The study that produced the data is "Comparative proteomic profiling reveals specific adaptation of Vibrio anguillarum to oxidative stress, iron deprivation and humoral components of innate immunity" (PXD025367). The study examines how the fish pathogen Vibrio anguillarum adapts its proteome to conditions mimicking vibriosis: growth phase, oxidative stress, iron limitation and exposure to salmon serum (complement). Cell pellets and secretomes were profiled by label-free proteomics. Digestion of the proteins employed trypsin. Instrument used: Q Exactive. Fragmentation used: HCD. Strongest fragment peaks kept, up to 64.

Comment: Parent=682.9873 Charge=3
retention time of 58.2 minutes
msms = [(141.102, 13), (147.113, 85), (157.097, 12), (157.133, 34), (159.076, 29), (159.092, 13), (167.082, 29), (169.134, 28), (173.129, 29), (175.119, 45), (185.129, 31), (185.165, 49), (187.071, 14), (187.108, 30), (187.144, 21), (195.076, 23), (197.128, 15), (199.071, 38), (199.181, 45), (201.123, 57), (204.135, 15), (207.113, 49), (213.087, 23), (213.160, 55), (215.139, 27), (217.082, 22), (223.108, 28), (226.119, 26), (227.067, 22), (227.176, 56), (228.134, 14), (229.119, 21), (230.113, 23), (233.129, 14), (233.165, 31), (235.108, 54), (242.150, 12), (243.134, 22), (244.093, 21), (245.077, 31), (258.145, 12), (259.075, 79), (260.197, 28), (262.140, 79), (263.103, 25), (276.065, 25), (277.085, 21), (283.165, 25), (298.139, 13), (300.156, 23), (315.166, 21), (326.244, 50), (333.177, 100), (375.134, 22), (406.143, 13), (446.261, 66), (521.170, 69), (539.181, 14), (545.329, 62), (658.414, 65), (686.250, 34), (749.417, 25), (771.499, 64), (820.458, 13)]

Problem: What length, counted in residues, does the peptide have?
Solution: Residue count: 17.

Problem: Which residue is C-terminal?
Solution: Lysine, i.e. K.

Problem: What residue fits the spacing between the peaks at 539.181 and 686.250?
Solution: Here the gap is 147.069, a match for phenylalanine (F) with its residue mass of 147.068.

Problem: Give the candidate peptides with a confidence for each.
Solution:
1. EM[Oxidation]FDFSEDC[Carbamidomethyl]VLLVLADK - 99%

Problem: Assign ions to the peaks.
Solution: y3 = 333.18 | y1 = 147.11 | y2 = 262.14 | b2-H2O = 259.08 | b4-H2O = 521.17 | y4 = 446.26 | y6 = 658.41 | y7 = 771.50 | y5 = 545.33 | int. VLL = 326.24 | b5 = 686.25 | b2-CH4SO = 213.09 | int. LAD = 300.16 | int. DC[Carbamidomethyl]V = 375.13 | b2 = 277.09 | y3-H2O = 315.17 | b4 = 539.18 | b3-H2O = 406.14

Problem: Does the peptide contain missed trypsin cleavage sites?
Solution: It has none.